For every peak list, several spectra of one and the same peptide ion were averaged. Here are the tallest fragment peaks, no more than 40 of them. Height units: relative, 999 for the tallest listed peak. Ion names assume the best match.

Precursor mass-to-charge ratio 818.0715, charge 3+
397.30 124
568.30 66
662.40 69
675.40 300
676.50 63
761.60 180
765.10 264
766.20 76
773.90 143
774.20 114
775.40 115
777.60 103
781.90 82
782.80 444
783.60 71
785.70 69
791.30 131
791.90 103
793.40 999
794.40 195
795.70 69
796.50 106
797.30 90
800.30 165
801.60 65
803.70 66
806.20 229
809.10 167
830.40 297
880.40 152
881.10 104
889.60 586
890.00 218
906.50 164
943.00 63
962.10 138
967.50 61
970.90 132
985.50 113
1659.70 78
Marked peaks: 568.30: y5 | 793.40: y8 +PGA | 397.30: y8++ | 906.50: y9 +I | 889.60: y18++ | 970.90: y19++ +Y | 675.40: b6 | 773.90: b15++ | 1659.70: b16 +I | 830.40: b16++ | 943.00: b19++ +PGA | 775.40: y8-H2O | 880.40: y18-H2O++ | 962.10: y19-H2O++ | 765.10: b15-H2O++ | 676.50: b6 iso1 | 794.40: y8 iso1
Call: VLDALYPC[+57.0215]VQGGTTAIPGAFGC[+57.0215]GK
Reliability: toss-up
Other contenders: none

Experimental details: Species sampled: Schizosaccharomyces pombe. Tandem mass spectra were obtained by CID. The fragment scans are low resolution (about ±0.5 m/z).